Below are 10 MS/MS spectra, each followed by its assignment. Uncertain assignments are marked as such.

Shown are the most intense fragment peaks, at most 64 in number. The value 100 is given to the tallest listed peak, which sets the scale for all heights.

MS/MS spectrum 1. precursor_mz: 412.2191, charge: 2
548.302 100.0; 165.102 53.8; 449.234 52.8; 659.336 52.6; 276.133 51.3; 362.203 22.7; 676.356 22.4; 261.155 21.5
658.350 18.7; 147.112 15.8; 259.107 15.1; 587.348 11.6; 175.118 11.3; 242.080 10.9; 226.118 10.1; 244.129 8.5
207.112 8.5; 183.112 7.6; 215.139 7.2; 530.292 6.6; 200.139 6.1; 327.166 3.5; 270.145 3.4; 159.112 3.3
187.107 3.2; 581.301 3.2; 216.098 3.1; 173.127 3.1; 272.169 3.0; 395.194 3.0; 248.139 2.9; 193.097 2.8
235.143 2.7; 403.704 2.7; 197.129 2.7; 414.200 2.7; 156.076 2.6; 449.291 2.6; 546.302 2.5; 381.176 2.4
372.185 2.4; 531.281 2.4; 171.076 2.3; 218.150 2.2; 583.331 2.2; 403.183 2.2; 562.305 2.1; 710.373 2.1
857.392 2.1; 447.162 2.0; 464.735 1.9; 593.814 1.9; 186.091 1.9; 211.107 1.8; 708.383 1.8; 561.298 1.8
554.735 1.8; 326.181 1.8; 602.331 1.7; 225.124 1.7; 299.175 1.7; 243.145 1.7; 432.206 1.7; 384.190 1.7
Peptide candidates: {"FQVSTNK": "99%"}
Peak assignments:
548.302 100.0 "y5"; 165.102 53.8 "?"; 449.234 52.8 "y4"; 659.336 52.6 "y6-NH3"; 276.133 51.3 "b2"; 362.203 22.7 "y3"; 676.356 22.4 "y6"; 261.155 21.5 "y2"
658.350 18.7 "y6-H2O"; 147.112 15.8 "y1"; 259.107 15.1 "b2-NH3"; 587.348 11.6 "?"; 175.118 11.3 "?"; 242.080 10.9 "?"; 226.118 10.1 "?"; 244.129 8.5 "y2-NH3"
207.112 8.5 "?"; 183.112 7.6 "?"; 215.139 7.2 "?"; 530.292 6.6 "y5-H2O"; 200.139 6.1 "?"; 327.166 3.5 "?"; 270.145 3.4 "?"; 159.112 3.3 "int(VS-CO)"
187.107 3.2 "int(VS)"; 581.301 3.2 "?"; 216.098 3.1 "int(TN)"; 173.127 3.1 "?"; 272.169 3.0 "?"; 395.194 3.0 "?"; 248.139 2.9 "a2"; 193.097 2.8 "?"
235.143 2.7 "?"; 403.704 2.7 "p-NH3++"; 197.129 2.7 "?"; 414.200 2.7 "?"; 156.076 2.6 "?"; 449.291 2.6 "?"; 546.302 2.5 "?"; 381.176 2.4 "?"
372.185 2.4 "?"; 531.281 2.4 "y5-NH3"; 171.076 2.3 "?"; 218.150 2.2 "?"; 583.331 2.2 "?"; 403.183 2.2 "?"; 562.305 2.1 "?"; 710.373 2.1 "?"
857.392 2.1 "?"; 447.162 2.0 "?"; 464.735 1.9 "?"; 593.814 1.9 "?"; 186.091 1.9 "?"; 211.107 1.8 "?"; 708.383 1.8 "?"; 561.298 1.8 "?"
554.735 1.8 "?"; 326.181 1.8 "?"; 602.331 1.7 "?"; 225.124 1.7 "y4++"; 299.175 1.7 "?"; 243.145 1.7 "y2-H2O"; 432.206 1.7 "y4-NH3"; 384.190 1.7 "?"

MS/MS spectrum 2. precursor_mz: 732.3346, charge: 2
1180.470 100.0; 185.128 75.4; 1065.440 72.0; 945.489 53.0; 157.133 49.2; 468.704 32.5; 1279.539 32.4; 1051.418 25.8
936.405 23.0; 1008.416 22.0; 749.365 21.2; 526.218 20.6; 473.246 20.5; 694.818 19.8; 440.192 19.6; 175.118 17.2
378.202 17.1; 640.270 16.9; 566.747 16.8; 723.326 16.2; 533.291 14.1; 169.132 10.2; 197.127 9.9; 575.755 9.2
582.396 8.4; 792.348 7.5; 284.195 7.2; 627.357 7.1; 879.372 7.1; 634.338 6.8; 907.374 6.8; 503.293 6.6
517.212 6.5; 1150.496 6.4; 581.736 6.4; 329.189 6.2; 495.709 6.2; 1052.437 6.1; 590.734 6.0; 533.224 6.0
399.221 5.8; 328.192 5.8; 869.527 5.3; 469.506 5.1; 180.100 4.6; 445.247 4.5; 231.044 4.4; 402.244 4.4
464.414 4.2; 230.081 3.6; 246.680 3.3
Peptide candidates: {"ALVDGPC[Glutathione]TQVR": "85%"}
Peak assignments:
1180.470 100.0 "y8"; 185.128 75.4 "b2"; 1065.440 72.0 "y7"; 945.489 53.0 "?"; 157.133 49.2 "a2"; 468.704 32.5 "?"; 1279.539 32.4 "y9"; 1051.418 25.8 "?"
936.405 23.0 "?"; 1008.416 22.0 "y6"; 749.365 21.2 "?"; 526.218 20.6 "?"; 473.246 20.5 "?"; 694.818 19.8 "?"; 440.192 19.6 "?"; 175.118 17.2 "y1"
378.202 17.1 "?"; 640.270 16.9 "y9++"; 566.747 16.8 "?"; 723.326 16.2 "p-H2O++"; 533.291 14.1 "?"; 169.132 10.2 "?"; 197.127 9.9 "?"; 575.755 9.2 "?"
582.396 8.4 "?"; 792.348 7.5 "?"; 284.195 7.2 "b3"; 627.357 7.1 "?"; 879.372 7.1 "?"; 634.338 6.8 "?"; 907.374 6.8 "?"; 503.293 6.6 "y4"
517.212 6.5 "?"; 1150.496 6.4 "?"; 581.736 6.4 "y8-H2O++"; 329.189 6.2 "?"; 495.709 6.2 "y6-H2O++"; 1052.437 6.1 "?"; 590.734 6.0 "y8++"; 533.224 6.0 "y7++"
399.221 5.8 "b4"; 328.192 5.8 "?"; 869.527 5.3 "?"; 469.506 5.1 "?"; 180.100 4.6 "?"; 445.247 4.5 "?"; 231.044 4.4 "?"; 402.244 4.4 "y3"
464.414 4.2 "?"; 230.081 3.6 "?"; 246.680 3.3 "?"

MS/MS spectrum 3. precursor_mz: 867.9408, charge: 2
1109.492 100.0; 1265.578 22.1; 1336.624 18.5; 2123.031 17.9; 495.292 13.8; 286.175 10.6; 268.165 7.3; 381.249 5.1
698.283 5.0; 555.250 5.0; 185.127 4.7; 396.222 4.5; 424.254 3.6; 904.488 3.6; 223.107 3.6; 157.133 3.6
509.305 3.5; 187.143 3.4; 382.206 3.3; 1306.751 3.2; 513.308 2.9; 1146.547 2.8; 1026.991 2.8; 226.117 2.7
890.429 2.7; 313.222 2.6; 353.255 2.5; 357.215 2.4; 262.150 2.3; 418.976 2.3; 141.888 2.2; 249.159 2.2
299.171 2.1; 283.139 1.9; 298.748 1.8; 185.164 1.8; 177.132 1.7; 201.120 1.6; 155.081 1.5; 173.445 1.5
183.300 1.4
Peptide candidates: {"AITIAGVPQSVTEC[Cysteinyl]VK": "35%"}
Peak assignments:
1109.492 100.0 "y9"; 1265.578 22.1 "y11"; 1336.624 18.5 "y12"; 2123.031 17.9 "?"; 495.292 13.8 "?"; 286.175 10.6 "b3"; 268.165 7.3 "b3-H2O"; 381.249 5.1 "b4-H2O"
698.283 5.0 "y5"; 555.250 5.0 "y9++"; 185.127 4.7 "b2"; 396.222 4.5 "?"; 424.254 3.6 "?"; 904.488 3.6 "?"; 223.107 3.6 "?"; 157.133 3.6 "a2"
509.305 3.5 "b6-H2O"; 187.143 3.4 "?"; 382.206 3.3 "int(GVPQ)"; 1306.751 3.2 "?"; 513.308 2.9 "?"; 1146.547 2.8 "?"; 1026.991 2.8 "?"; 226.117 2.7 "int(PQ)"
890.429 2.7 "?"; 313.222 2.6 "?"; 353.255 2.5 "?"; 357.215 2.4 "?"; 262.150 2.3 "?"; 418.976 2.3 "?"; 141.888 2.2 "?"; 249.159 2.2 "?"
299.171 2.1 "?"; 283.139 1.9 "?"; 298.748 1.8 "?"; 185.164 1.8 "?"; 177.132 1.7 "?"; 201.120 1.6 "?"; 155.081 1.5 "?"; 173.445 1.5 "?"
183.300 1.4 "?"

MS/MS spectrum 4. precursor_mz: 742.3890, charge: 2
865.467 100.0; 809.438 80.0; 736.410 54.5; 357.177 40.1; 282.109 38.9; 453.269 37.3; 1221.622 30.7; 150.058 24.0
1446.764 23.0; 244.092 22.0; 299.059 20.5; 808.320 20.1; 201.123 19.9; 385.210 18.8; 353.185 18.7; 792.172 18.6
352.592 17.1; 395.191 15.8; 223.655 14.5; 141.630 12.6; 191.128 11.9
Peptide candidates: {"DPSLPLLELQDIM": "90%"}
Peak assignments:
865.467 100.0 "b8"; 809.438 80.0 "?"; 736.410 54.5 "b7"; 357.177 40.1 "int(LQD)"; 282.109 38.9 "b3-H2O"; 453.269 37.3 "int(PLLE)"; 1221.622 30.7 "b11"; 150.058 24.0 "y1"
1446.764 23.0 "?"; 244.092 22.0 "int(QD)"; 299.059 20.5 "?"; 808.320 20.1 "?"; 201.123 19.9 "int(SL)"; 385.210 18.8 "?"; 353.185 18.7 "?"; 792.172 18.6 "?"
352.592 17.1 "?"; 395.191 15.8 "b4-H2O"; 223.655 14.5 "?"; 141.630 12.6 "?"; 191.128 11.9 "?"

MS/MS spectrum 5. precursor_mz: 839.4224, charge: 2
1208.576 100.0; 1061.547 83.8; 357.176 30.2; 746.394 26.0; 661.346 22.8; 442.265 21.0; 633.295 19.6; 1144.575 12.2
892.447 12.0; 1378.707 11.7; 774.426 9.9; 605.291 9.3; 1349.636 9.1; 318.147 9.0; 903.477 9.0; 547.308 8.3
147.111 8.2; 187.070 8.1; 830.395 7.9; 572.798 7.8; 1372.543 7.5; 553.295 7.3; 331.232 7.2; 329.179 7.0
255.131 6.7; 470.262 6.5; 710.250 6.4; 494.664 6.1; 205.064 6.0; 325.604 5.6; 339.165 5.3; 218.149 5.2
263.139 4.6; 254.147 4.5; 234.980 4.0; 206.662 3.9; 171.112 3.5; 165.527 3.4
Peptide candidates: {"GELGILQDAEIEFFP": "65%"}
Peak assignments:
1208.576 100.0 "y10"; 1061.547 83.8 "?"; 357.176 30.2 "b4"; 746.394 26.0 "?"; 661.346 22.8 "?"; 442.265 21.0 "a5"; 633.295 19.6 "?"; 1144.575 12.2 "?"
892.447 12.0 "?"; 1378.707 11.7 "y12"; 774.426 9.9 "?"; 605.291 9.3 "?"; 1349.636 9.1 "?"; 318.147 9.0 "?"; 903.477 9.0 "?"; 547.308 8.3 "?"
147.111 8.2 "?"; 187.070 8.1 "b2"; 830.395 7.9 "?"; 572.798 7.8 "?"; 1372.543 7.5 "?"; 553.295 7.3 "?"; 331.232 7.2 "?"; 329.179 7.0 "a4"
255.131 6.7 "?"; 470.262 6.5 "b5"; 710.250 6.4 "?"; 494.664 6.1 "?"; 205.064 6.0 "?"; 325.604 5.6 "?"; 339.165 5.3 "b4-H2O"; 218.149 5.2 "?"
263.139 4.6 "y2"; 254.147 4.5 "?"; 234.980 4.0 "?"; 206.662 3.9 "?"; 171.112 3.5 "?"; 165.527 3.4 "?"

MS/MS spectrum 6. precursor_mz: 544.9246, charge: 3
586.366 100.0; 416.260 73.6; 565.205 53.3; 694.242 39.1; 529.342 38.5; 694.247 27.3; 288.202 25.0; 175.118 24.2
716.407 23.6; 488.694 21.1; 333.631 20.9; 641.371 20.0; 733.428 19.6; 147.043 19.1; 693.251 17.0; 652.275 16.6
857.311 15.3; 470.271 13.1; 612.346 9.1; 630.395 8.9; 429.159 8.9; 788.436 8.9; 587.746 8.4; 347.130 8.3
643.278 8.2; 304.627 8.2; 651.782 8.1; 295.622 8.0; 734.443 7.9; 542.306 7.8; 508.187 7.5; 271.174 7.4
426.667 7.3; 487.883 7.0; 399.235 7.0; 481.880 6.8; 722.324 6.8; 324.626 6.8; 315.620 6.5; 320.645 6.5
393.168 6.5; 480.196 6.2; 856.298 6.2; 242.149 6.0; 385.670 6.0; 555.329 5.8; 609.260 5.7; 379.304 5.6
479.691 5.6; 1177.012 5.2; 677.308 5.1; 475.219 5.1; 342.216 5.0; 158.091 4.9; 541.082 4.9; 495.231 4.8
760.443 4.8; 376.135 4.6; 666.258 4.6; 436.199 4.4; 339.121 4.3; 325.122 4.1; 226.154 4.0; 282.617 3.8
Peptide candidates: {"KPLDGEYFTLQIR with an iron(III) ion in place of three protons (+52.911 Da) (unlocalised)": "90%"}
Peak assignments:
586.366 100.0 "?"; 416.260 73.6 "y3"; 565.205 53.3 "?"; 694.242 39.1 "?"; 529.342 38.5 "y4"; 694.247 27.3 "?"; 288.202 25.0 "y2"; 175.118 24.2 "y1"
716.407 23.6 "?"; 488.694 21.1 "?"; 333.631 20.9 "?"; 641.371 20.0 "?"; 733.428 19.6 "?"; 147.043 19.1 "?"; 693.251 17.0 "b6"; 652.275 16.6 "?"
857.311 15.3 "?"; 470.271 13.1 "?"; 612.346 9.1 "?"; 630.395 8.9 "y5"; 429.159 8.9 "?"; 788.436 8.9 "?"; 587.746 8.4 "?"; 347.130 8.3 "b6++"
643.278 8.2 "?"; 304.627 8.2 "?"; 651.782 8.1 "?"; 295.622 8.0 "?"; 734.443 7.9 "?"; 542.306 7.8 "?"; 508.187 7.5 "?"; 271.174 7.4 "y2-NH3"
426.667 7.3 "?"; 487.883 7.0 "?"; 399.235 7.0 "y3-NH3"; 481.880 6.8 "?"; 722.324 6.8 "?"; 324.626 6.8 "?"; 315.620 6.5 "?"; 320.645 6.5 "?"
393.168 6.5 "?"; 480.196 6.2 "?"; 856.298 6.2 "b7"; 242.149 6.0 "?"; 385.670 6.0 "?"; 555.329 5.8 "?"; 609.260 5.7 "b10++"; 379.304 5.6 "?"
479.691 5.6 "?"; 1177.012 5.2 "?"; 677.308 5.1 "?"; 475.219 5.1 "?"; 342.216 5.0 "?"; 158.091 4.9 "y1-NH3"; 541.082 4.9 "?"; 495.231 4.8 "?"
760.443 4.8 "y6-NH3"; 376.135 4.6 "?"; 666.258 4.6 "?"; 436.199 4.4 "?"; 339.121 4.3 "?"; 325.122 4.1 "?"; 226.154 4.0 "b2"; 282.617 3.8 "?"

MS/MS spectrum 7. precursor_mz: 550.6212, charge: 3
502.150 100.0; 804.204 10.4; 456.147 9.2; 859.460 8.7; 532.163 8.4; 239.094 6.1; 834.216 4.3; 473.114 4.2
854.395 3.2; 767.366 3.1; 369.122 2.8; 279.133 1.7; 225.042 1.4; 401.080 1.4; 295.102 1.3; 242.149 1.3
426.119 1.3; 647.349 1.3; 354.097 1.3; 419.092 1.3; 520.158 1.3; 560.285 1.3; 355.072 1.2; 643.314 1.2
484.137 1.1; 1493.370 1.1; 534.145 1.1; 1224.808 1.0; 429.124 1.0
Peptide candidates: {"ENKPLTLSNYQTNK": "60%"}
Peak assignments:
502.150 100.0 "?"; 804.204 10.4 "?"; 456.147 9.2 "?"; 859.460 8.7 "?"; 532.163 8.4 "?"; 239.094 6.1 "?"; 834.216 4.3 "?"; 473.114 4.2 "?"
854.395 3.2 "y7"; 767.366 3.1 "y6"; 369.122 2.8 "?"; 279.133 1.7 "?"; 225.042 1.4 "?"; 401.080 1.4 "?"; 295.102 1.3 "?"; 242.149 1.3 "?"
426.119 1.3 "?"; 647.349 1.3 "?"; 354.097 1.3 "?"; 419.092 1.3 "?"; 520.158 1.3 "?"; 560.285 1.3 "?"; 355.072 1.2 "?"; 643.314 1.2 "?"
484.137 1.1 "?"; 1493.370 1.1 "?"; 534.145 1.1 "?"; 1224.808 1.0 "?"; 429.124 1.0 "?"

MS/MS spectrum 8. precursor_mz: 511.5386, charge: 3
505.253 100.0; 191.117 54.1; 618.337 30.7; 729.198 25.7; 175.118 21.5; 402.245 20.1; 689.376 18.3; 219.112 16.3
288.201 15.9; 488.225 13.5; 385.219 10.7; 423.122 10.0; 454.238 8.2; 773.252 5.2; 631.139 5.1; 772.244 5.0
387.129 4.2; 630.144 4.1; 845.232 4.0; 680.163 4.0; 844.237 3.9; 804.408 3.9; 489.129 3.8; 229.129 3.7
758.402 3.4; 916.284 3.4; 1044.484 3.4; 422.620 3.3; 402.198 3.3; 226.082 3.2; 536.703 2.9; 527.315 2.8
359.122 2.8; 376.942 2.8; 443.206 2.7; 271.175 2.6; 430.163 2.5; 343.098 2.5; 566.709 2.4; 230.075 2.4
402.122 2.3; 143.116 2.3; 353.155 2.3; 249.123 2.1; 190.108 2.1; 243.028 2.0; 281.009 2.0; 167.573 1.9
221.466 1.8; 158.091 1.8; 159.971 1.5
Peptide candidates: {"AFENDVDALCNLR + an iron(III) ion in place of three protons (+52.911 Da) (site open)": "90%"}
Peak assignments:
505.253 100.0 "y4"; 191.117 54.1 "a2"; 618.337 30.7 "y5"; 729.198 25.7 "b6"; 175.118 21.5 "y1"; 402.245 20.1 "y3"; 689.376 18.3 "y6"; 219.112 16.3 "b2"
288.201 15.9 "y2"; 488.225 13.5 "y4-NH3"; 385.219 10.7 "y3-NH3"; 423.122 10.0 "?"; 454.238 8.2 "?"; 773.252 5.2 "?"; 631.139 5.1 "?"; 772.244 5.0 "?"
387.129 4.2 "?"; 630.144 4.1 "b5"; 845.232 4.0 "?"; 680.163 4.0 "?"; 844.237 3.9 "b7"; 804.408 3.9 "y7"; 489.129 3.8 "?"; 229.129 3.7 "?"
758.402 3.4 "?"; 916.284 3.4 "?"; 1044.484 3.4 "?"; 422.620 3.3 "?"; 402.198 3.3 "?"; 226.082 3.2 "?"; 536.703 2.9 "?"; 527.315 2.8 "?"
359.122 2.8 "?"; 376.942 2.8 "?"; 443.206 2.7 "?"; 271.175 2.6 "y2-NH3"; 430.163 2.5 "?"; 343.098 2.5 "?"; 566.709 2.4 "?"; 230.075 2.4 "int(ND)"
402.122 2.3 "?"; 143.116 2.3 "?"; 353.155 2.3 "?"; 249.123 2.1 "?"; 190.108 2.1 "?"; 243.028 2.0 "?"; 281.009 2.0 "?"; 167.573 1.9 "?"
221.466 1.8 "?"; 158.091 1.8 "y1-NH3"; 159.971 1.5 "?"

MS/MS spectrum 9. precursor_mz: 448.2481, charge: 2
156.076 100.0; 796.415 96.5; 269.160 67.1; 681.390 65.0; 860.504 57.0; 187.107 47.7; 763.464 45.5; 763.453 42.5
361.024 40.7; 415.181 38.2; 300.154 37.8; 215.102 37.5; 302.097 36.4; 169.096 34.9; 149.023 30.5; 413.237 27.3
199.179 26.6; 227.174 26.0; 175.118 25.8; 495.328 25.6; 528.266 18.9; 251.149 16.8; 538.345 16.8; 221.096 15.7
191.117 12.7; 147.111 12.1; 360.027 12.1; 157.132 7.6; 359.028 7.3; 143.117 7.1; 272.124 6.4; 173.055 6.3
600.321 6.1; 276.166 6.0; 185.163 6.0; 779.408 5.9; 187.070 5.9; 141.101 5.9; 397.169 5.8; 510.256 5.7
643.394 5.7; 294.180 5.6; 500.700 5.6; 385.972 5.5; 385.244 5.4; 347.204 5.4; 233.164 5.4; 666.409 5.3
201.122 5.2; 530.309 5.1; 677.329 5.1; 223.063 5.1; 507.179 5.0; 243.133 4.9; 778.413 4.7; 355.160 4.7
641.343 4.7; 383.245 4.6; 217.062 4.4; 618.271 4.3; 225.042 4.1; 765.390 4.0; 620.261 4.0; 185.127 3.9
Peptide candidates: {"VDGEIILH": "99%"}
Peak assignments:
156.076 100.0 "y1"; 796.415 96.5 "y7"; 269.160 67.1 "y2"; 681.390 65.0 "y6"; 860.504 57.0 "?"; 187.107 47.7 "a2"; 763.464 45.5 "?"; 763.453 42.5 "?"
361.024 40.7 "?"; 415.181 38.2 "int(DGEI)"; 300.154 37.8 "int(GEI)"; 215.102 37.5 "b2"; 302.097 36.4 "int(DGE)"; 169.096 34.9 "?"; 149.023 30.5 "?"; 413.237 27.3 "int(GEII)"
199.179 26.6 "?"; 227.174 26.0 "?"; 175.118 25.8 "?"; 495.328 25.6 "y4"; 528.266 18.9 "?"; 251.149 16.8 "y2-H2O"; 538.345 16.8 "?"; 221.096 15.7 "?"
191.117 12.7 "?"; 147.111 12.1 "?"; 360.027 12.1 "?"; 157.132 7.6 "?"; 359.028 7.3 "?"; 143.117 7.1 "?"; 272.124 6.4 "b3"; 173.055 6.3 "?"
600.321 6.1 "?"; 276.166 6.0 "?"; 185.163 6.0 "?"; 779.408 5.9 "?"; 187.070 5.9 "?"; 141.101 5.9 "?"; 397.169 5.8 "?"; 510.256 5.7 "?"
643.394 5.7 "?"; 294.180 5.6 "?"; 500.700 5.6 "?"; 385.972 5.5 "?"; 385.244 5.4 "?"; 347.204 5.4 "?"; 233.164 5.4 "?"; 666.409 5.3 "?"
201.122 5.2 "?"; 530.309 5.1 "?"; 677.329 5.1 "?"; 223.063 5.1 "?"; 507.179 5.0 "?"; 243.133 4.9 "?"; 778.413 4.7 "y7-H2O"; 355.160 4.7 "?"
641.343 4.7 "?"; 383.245 4.6 "?"; 217.062 4.4 "?"; 618.271 4.3 "?"; 225.042 4.1 "?"; 765.390 4.0 "?"; 620.261 4.0 "?"; 185.127 3.9 "?"

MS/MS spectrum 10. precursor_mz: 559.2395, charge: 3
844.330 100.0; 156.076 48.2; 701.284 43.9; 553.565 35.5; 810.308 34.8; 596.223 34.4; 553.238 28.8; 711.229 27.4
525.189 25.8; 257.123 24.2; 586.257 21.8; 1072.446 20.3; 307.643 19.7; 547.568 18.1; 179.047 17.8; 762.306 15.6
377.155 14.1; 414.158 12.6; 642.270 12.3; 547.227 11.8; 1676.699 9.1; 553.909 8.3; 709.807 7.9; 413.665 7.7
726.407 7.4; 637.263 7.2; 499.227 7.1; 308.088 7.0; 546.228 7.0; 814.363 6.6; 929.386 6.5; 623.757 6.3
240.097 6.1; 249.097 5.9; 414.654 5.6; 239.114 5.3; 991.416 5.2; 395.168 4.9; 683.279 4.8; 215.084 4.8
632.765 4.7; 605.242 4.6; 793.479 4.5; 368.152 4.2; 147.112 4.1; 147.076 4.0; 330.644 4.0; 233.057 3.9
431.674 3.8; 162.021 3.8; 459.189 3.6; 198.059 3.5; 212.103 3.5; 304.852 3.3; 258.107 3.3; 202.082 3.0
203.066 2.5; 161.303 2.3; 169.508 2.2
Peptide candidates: {"EQHQHSDLDSNQTH": "99%"}
Peak assignments:
844.330 100.0 "b7-H2O"; 156.076 48.2 "y1"; 701.284 43.9 "y6"; 553.565 35.5 "p-NH3+++"; 810.308 34.8 "?"; 596.223 34.4 "?"; 553.238 28.8 "p-H2O+++"; 711.229 27.4 "?"
525.189 25.8 "?"; 257.123 24.2 "y2"; 586.257 21.8 "y5"; 1072.446 20.3 "b9-H2O"; 307.643 19.7 "?"; 547.568 18.1 "?"; 179.047 17.8 "?"; 762.306 15.6 "?"
377.155 14.1 "b3-H2O"; 414.158 12.6 "?"; 642.270 12.3 "b5-H2O"; 547.227 11.8 "?"; 1676.699 9.1 "?"; 553.909 8.3 "?"; 709.807 7.9 "y12++"; 413.665 7.7 "?"
726.407 7.4 "?"; 637.263 7.2 "b11-H2O++"; 499.227 7.1 "y4"; 308.088 7.0 "?"; 546.228 7.0 "?"; 814.363 6.6 "y7"; 929.386 6.5 "y8"; 623.757 6.3 "?"
240.097 6.1 "b2-H2O"; 249.097 5.9 "?"; 414.654 5.6 "?"; 239.114 5.3 "y2-H2O"; 991.416 5.2 "?"; 395.168 4.9 "b3"; 683.279 4.8 "y6-H2O"; 215.084 4.8 "?"
632.765 4.7 "y11-NH3++"; 605.242 4.6 "?"; 793.479 4.5 "?"; 368.152 4.2 "y3-NH3"; 147.112 4.1 "?"; 147.076 4.0 "?"; 330.644 4.0 "b5++"; 233.057 3.9 "?"
431.674 3.8 "b7++"; 162.021 3.8 "?"; 459.189 3.6 "?"; 198.059 3.5 "?"; 212.103 3.5 "?"; 304.852 3.3 "?"; 258.107 3.3 "b2"; 202.082 3.0 "int(SN)"
203.066 2.5 "int(SD)"; 161.303 2.3 "?"; 169.508 2.2 "?"

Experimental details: Biological source: Homo sapiens. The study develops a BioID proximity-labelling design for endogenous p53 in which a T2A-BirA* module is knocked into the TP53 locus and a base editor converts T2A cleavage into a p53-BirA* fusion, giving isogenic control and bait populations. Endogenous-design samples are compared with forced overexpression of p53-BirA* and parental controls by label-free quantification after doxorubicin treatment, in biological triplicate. Digestion of the proteins employed trypsin. Measured on Q Exactive. Where isotope peaks gave a fragment's charge, it was converted to its singly charged m/z.